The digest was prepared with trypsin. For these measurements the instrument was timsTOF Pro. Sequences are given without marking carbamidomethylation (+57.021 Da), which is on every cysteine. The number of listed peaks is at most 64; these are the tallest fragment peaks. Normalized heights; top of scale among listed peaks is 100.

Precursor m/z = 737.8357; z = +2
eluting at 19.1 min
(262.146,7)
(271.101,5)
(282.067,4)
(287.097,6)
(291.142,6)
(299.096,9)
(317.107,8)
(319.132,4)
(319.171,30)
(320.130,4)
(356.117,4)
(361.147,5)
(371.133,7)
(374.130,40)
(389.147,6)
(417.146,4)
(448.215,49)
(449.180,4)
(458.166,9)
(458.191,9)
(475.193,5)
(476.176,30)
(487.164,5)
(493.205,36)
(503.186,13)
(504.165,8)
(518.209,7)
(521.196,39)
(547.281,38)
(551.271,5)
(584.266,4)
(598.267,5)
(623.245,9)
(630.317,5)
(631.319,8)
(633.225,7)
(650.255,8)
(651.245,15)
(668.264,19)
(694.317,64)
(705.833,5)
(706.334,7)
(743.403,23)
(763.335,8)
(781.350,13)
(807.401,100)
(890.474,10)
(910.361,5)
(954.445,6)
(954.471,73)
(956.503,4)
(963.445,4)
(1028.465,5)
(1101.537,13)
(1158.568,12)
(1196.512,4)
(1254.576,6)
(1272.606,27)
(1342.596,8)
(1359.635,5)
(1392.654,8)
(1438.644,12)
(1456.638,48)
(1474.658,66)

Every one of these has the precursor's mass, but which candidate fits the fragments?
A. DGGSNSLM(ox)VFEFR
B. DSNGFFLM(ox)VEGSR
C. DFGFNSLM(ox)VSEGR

It's B: DSNGFFLM(ox)VEGSR. Looking at matched b and y ions, we get 3 for A, 17 for B and 8 for C.

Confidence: confident
Peak labels: 262.146 = y2 | 319.171 = y3 | 448.215 = y4 | 547.281 = y5 | 694.317 = y6 | 807.401 = y7 | 954.471 = y8 | 1101.537 = y9 | 551.271 = y9²⁺ | 1158.568 = y10 | 1272.606 = y11 | 1359.635 = y12 | 317.107 = b3 | 374.130 = b4 | 521.196 = b5 | 668.264 = b6 | 781.350 = b7 | 630.317 = y6-CH4SO | 743.403 = y7-CH4SO | 890.474 = y8-CH4SO | 1254.576 = y11-H2O | 1342.596 = y12-NH3 | 299.096 = b3-H2O | 356.117 = b4-H2O | 503.186 = b5-H2O | 504.165 = b5-NH3 | 650.255 = b6-H2O | 651.245 = b6-NH3 | 763.335 = b7-H2O | 910.361 = b8-H2O | 493.205 = a5 | 705.833 = prec-CH4SO²⁺ | 1474.658 = prec | 706.334 = prec-CH4SO²⁺ isotope